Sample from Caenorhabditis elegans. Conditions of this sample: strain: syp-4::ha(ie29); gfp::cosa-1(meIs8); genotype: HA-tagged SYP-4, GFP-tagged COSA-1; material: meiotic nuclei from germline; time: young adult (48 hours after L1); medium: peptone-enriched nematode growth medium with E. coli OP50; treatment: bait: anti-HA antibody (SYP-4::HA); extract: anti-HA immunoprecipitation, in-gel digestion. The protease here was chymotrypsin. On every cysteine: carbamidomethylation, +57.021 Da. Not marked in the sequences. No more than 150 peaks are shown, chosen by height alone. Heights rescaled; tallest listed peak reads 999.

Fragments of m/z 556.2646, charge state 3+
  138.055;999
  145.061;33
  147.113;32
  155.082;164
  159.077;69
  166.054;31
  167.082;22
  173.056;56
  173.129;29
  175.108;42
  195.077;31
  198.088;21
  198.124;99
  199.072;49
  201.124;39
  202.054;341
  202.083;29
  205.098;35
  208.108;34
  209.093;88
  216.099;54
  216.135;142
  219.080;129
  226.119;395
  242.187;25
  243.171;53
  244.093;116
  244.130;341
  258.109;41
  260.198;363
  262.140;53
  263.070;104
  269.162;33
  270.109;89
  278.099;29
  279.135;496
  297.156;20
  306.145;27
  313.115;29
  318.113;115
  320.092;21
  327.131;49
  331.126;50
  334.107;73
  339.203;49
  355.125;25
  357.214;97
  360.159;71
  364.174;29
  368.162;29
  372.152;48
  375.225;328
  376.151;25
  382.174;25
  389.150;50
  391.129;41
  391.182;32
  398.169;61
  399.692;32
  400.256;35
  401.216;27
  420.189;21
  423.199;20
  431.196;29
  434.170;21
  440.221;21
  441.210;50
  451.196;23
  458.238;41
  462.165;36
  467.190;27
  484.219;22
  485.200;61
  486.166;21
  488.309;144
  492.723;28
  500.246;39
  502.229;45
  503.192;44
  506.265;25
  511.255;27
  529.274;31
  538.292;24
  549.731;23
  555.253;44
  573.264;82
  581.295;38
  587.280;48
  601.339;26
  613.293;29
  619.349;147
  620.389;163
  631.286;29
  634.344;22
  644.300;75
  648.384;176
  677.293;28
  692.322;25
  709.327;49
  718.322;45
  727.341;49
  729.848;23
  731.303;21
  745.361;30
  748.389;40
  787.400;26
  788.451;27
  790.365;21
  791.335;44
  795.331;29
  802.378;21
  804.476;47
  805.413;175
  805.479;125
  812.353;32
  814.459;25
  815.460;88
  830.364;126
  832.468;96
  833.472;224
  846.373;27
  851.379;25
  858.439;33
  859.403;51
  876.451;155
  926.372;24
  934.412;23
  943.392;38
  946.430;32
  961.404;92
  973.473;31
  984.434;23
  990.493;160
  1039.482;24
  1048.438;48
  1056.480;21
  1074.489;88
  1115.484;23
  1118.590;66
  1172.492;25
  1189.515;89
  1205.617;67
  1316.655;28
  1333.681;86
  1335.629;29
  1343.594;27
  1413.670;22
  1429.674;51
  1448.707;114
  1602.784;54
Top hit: AM[+15.9949]DGASKNAGEMIDKL, almost certain
PTMs: oxidation on M2
Formula: C67H115N19O26S2
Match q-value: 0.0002
Termini: one end was not made by the enzyme
Stretches of unproven order: A1-M2, K15-L16
Peak annotations:
260.20	y2
375.23	y3
488.31	y4
619.35	y5
748.39	y6
805.41	y7
876.45	y8
990.49	y9
1118.59	y10
1205.62	y11
1333.68	y13
1448.71	y14
219.08	b2
334.11	b3
391.13	b4
462.17	b5
677.29	b7
791.34	b8
1048.44	b11
242.19	y2-H2O
243.17	y2-NH3
357.21	y3-H2O
601.34	y5-H2O
787.40	y7-H2O
858.44	y8-H2O
973.47	y9-NH3
1316.66	y13-NH3
155.08	b2-CH4SO
270.11	b3-CH4SO
327.13	b4-CH4SO
398.17	b5-CH4SO
485.20	b6-CH4SO
613.29	b7-CH4SO
727.34	b8-CH4SO
451.20	b10-H2O^2
984.43	b11-CH4SO
1115.48	b12-CH4SO
1343.59	b14-CH4SO
434.17	a5
198.09	GAS-H2O internal
216.10	GAS internal
244.09	DGA internal
258.11	AGE internal
318.11	GEM internal
320.09	M[+15.9949]DG internal
331.13	DGAS internal
360.16	MID internal
372.15	NAGE internal
389.15	AGEM internal
401.22	ASKN internal
431.20	GEMI internal